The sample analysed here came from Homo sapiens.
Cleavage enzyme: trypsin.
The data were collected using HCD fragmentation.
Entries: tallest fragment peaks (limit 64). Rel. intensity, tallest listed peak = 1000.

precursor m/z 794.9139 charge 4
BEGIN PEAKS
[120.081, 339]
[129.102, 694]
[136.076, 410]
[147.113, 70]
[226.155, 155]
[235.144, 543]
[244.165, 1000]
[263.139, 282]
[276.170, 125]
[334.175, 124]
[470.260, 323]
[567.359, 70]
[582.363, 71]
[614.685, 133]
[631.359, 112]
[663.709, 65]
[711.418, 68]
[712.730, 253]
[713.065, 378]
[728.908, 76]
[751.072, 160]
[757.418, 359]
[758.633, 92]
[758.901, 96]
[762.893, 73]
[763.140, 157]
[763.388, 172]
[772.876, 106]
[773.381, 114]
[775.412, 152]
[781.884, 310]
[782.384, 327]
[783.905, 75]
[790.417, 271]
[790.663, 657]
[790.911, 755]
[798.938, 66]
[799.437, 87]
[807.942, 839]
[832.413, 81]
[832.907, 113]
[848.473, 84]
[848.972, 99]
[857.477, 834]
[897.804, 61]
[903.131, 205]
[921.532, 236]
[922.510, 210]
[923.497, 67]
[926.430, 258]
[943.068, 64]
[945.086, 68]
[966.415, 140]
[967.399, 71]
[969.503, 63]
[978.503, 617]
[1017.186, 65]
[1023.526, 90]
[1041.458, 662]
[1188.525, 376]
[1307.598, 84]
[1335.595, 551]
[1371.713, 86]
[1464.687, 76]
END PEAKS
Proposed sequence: [-17.0265]-QGSTQGRLDDFFKVTGSLSSAKRKEPEPK (confidence 90%)
Calculated mass: 3175.6262 Da
Mass error: +0.1 ppm
Share of listed intensity explained: 76%
Cleavages seen: 11 of 28
Species: Homo sapiens
Annotation: 147.113 y1, 244.165 y2, 470.260 y4, 728.908 y13++, 757.418 y14++, 807.942 y15++, 857.477 y16++, 921.532 y17++, 614.685 y17+++, 663.709 y18+++, 712.730 y19+++, 751.072 y20+++, 926.430 b9, 1041.458 b10, 1188.525 b11, 1335.595 b12, 781.884 b14++, 832.413 b15++, 903.131 b25+++, 978.503 b27+++, 129.102 y1-H2O, 226.155 y2-H2O, 798.938 y15-H2O++, 799.437 y15-NH3++, 848.473 y16-H2O++, 772.876 b14-H2O++, 1307.598 a12, 790.417 precursor-H2O++++, 790.663 precursor-NH3++++, 276.170 internal FK, 120.081 immonium F, 713.065 y19+++ isotope, 773.381 b14-H2O++ isotope, 782.384 b14++ isotope, 790.911 precursor-NH3++++ isotope, 848.972 y16-H2O++ isotope